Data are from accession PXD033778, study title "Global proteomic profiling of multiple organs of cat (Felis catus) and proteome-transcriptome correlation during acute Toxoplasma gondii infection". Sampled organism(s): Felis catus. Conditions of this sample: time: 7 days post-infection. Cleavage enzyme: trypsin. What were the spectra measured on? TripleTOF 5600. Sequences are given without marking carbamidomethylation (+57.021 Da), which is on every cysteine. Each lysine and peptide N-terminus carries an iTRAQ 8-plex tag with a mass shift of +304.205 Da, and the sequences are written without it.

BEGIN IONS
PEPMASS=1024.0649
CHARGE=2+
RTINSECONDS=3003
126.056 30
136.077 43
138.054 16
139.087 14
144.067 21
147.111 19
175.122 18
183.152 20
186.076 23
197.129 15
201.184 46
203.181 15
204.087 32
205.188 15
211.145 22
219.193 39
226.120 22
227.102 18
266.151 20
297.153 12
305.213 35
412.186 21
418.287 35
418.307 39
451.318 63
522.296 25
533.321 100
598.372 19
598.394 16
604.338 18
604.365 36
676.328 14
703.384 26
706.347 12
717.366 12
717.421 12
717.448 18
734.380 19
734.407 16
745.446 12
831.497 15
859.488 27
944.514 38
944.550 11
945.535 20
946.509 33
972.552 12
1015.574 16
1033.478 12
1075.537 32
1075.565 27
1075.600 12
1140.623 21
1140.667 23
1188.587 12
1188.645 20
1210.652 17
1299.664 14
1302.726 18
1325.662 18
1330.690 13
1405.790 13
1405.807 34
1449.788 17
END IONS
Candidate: LDALNDEINFFK (0.99)
Modified residues: only the fixed ones; Calculated monoisotopic mass: 2046.1247 Da; Share of listed intensity explained: 29%; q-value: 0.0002; From protein: Keratin, type II cytoskeletal 7 (KRT7, A0ABI8AL73); Precursor neutral mass: 2046.115 Da; Residues whose order the peaks leave open: L1-D2
Fragment matches: 451.318 (y1); 598.394 (y2); 745.446 (y3); 859.488 (y4); 1330.690 (y8); 533.321 (b2); 604.365 (b3); 717.448 (b4); 831.497 (b5); 946.509 (b6); 1075.565 (b7); 1188.645 (b8); 1015.574 (precursor-NH3++); 305.213 (whole tag)